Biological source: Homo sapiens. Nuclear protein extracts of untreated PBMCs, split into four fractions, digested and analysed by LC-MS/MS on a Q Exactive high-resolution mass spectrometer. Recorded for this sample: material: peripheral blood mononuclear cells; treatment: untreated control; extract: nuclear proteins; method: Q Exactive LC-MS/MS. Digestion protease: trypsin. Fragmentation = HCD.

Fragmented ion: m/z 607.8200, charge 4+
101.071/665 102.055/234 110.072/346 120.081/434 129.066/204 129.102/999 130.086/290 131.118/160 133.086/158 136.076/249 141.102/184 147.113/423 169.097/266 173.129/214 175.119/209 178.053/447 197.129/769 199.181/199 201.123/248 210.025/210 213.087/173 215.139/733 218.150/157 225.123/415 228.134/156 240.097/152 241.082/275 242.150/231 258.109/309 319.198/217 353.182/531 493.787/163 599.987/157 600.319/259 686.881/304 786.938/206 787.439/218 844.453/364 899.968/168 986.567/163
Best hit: ELQELQDSLNAEREKVQVTAK, 0.90
Elemental formula: C102H174N30O38
Mass error: -4.0 ppm
Matched intensity: 50%
Backbone bonds with an ion: 6 of 20
Neutral mass: 2427.251 Da
Fragment assignments:
mz,ion
101.071,immonium Q
102.055,a1+
129.102,y1-H2O+
130.086,y1-NH3+
147.113,y1+
201.123,y2-NH3+
215.139,a2+
218.150,y2+
225.123,b2-H2O+
319.198,y3+
353.182,b3-H2O+
686.881,y12++
786.938,y14++
787.439,y14++ iso1
844.453,y15++
899.968,y16-NH3++